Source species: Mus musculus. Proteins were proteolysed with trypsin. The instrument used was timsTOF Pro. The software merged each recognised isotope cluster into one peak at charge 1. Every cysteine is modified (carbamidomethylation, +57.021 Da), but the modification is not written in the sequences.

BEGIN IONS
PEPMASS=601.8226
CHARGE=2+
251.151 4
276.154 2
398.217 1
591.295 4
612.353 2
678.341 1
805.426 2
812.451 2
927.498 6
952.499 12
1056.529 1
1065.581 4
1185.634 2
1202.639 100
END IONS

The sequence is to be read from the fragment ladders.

From precursor m/z 601.8226 and charge 2+, the neutral mass comes to 1201.631 Da.

y series, read from the C-terminus, starting from water plus a proton (19.018):
y2 276.154: +257.136 = possibly A + W, or E + K, or R + T
y 591.295: +315.141 = possibly E + W
y 805.426: +214.131 = possibly L/I + T
y 952.499: +147.073 = F
y 1065.581: +113.082 = L/I
Spacing between the final y ion and MH+: 137.06 = H

b series (read from the N-terminus; start 1.007, a proton):
b2 251.151: +250.144 = possibly H + L/I
b3 398.217: +147.066 = F
b 612.353: +214.136 = possibly L/I + T
b 812.451: +200.098 = possibly A + E, or L/I + S, or T + V
b 1056.529: +244.078 = possibly D + E, or M(+15.99) + P
Subtracting water and the last b ion from MH+: 128.10 = K

Between the cleavages of b 812.451 and y 276.154, by the precursor mass: 115.04 = D
Between the cleavages of b 1056.529 and y 276.154, by the precursor mass: 129.04 = E

Putting the steps together: HLF<gap 214.136><gap 200.098>DEK. This is not a full sequence. Any L could be I.

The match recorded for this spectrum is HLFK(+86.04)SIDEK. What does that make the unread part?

214.136 Da is K(+86.04), whose residues add up to 214.132.
200.098 Da is SI, whose residues add up to 200.116.
Whole peptide: calculated 1201.634 Da, measured 1201.631.

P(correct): 90%
Labelled peaks:
1202.639 precursor
952.499 y7
927.498 b7
251.151 b2
591.295 y5
1065.581 y8
805.426 y6
612.353 b4
276.154 y2
812.451 b6
398.217 b3
1056.529 b8